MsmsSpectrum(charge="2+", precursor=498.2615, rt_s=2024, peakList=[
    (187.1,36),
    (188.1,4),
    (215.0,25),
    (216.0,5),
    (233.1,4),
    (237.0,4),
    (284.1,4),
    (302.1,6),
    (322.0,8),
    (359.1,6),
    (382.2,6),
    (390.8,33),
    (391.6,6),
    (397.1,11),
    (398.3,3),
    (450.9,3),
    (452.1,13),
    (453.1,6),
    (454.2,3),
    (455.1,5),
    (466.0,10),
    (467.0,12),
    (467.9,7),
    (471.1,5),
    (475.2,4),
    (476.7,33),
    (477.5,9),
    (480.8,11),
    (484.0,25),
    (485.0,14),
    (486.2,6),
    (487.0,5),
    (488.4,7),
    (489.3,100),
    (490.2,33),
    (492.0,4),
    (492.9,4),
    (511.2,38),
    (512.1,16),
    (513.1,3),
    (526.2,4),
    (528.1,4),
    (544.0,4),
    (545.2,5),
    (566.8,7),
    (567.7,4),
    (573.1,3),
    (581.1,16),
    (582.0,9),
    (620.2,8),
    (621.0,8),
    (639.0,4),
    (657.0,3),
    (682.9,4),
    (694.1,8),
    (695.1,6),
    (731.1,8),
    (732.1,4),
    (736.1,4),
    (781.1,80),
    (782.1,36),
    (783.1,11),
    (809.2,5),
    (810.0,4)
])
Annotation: 452.1 [y3 +YNR]; 581.1 [y4 +E]; 694.1 [y5 +I]; 781.1 [y6 +S]; 215.0 [b2 +TL]; 302.1 [b3 +S]; 544.0 [b5 +IE]; 284.1 [b3-H2O]; 397.1 [b4-H2O]; 187.1 [a2]; 489.3 [prec-H2O²⁺]; 398.3 [b4-H2O iso1]; 782.1 [y6 iso1]
Putative IDs:
1) TLSIEYNR | strong
Mods: none
Calculated mass: 994.5084 Da
Precursor mass error: +0.1 ppm
Share of listed intensity explained: 43%
Backbone bonds with an ion: 4 of 7
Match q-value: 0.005
Neutral mass: 994.508 Da

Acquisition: For digestion, trypsin was used. Which fragmentation method? CID. Fragment masses are of low resolution, good to about 0.5 m/z.